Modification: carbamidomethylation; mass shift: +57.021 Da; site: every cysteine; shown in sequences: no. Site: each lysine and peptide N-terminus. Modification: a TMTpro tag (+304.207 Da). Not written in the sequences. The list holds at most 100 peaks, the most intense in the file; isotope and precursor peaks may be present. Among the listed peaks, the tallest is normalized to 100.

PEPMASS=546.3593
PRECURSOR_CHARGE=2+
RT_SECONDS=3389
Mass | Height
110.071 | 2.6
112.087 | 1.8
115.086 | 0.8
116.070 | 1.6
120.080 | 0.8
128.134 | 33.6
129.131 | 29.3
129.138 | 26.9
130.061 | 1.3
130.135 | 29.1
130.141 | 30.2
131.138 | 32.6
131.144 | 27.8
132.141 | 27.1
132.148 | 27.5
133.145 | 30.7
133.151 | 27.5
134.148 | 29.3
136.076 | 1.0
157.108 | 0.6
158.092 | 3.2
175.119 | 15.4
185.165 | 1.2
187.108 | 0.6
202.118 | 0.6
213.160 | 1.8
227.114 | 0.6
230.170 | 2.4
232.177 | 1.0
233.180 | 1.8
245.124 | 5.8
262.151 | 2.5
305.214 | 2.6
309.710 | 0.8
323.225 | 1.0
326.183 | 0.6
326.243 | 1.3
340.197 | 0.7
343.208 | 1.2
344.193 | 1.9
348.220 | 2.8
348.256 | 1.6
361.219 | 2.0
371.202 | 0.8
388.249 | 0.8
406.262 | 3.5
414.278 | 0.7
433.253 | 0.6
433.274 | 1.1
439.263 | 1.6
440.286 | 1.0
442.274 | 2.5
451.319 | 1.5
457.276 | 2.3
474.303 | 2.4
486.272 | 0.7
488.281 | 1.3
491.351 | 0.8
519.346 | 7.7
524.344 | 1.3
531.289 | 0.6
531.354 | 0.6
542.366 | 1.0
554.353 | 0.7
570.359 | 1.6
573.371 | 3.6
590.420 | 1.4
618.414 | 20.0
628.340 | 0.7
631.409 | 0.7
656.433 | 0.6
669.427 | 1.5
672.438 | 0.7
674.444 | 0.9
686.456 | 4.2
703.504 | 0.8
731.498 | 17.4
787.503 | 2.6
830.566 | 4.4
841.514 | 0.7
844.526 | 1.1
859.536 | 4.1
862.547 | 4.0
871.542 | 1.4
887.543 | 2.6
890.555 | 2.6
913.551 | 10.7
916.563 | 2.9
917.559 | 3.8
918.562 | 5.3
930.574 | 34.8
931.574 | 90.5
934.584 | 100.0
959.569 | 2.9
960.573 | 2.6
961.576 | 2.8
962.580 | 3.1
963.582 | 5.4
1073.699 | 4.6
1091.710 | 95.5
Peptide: TLVLVSR
Probability: 0.99
Alternatives: none
PTMs: only the fixed ones | Formula: C43[13C]7H91N11[15N]2O13 | Error: +0.5 ppm | Share of listed intensity explained: 62% | Bond coverage: 6 of 6 | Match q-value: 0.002 | Taxon: Rattus norvegicus | Precursor neutral mass: 1090.704 Da | Residues whose order the peaks leave open: none
What each peak is: 1091.710 = prec, 128.134 = tag reporter, 131.138 = tag reporter, 133.145 = tag reporter, 130.141 = tag reporter, 129.131 = tag reporter, 134.148 = tag reporter, 130.135 = tag reporter, 131.144 = tag reporter, 132.148 = tag reporter, 133.151 = tag reporter, 132.141 = tag reporter, 129.138 = tag reporter, 618.414 = b3, 731.498 = b4, 175.119 = y1, 519.346 = b2, 245.124 = y2-17, 830.566 = b5, 686.456 = y6, 573.371 = y5, 406.262 = b1, 158.092 = y1-17, 305.214 = cleaved tag, 262.151 = y2, 474.303 = y4, 457.276 = y4-17, 361.219 = y3, 344.193 = y3-17, 112.087 = imm(R-17), 669.427 = y6-17, 590.420 = a3, 343.208 = y3-18, 491.351 = a2, 703.504 = a4, 157.108 = y1-18

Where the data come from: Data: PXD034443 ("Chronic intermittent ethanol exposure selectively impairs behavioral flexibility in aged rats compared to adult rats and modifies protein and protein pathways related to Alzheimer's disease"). The sample was obtained from Rattus norvegicus. The protein sample was treated with trypsin for digestion. The instrument used was Q Exactive HF.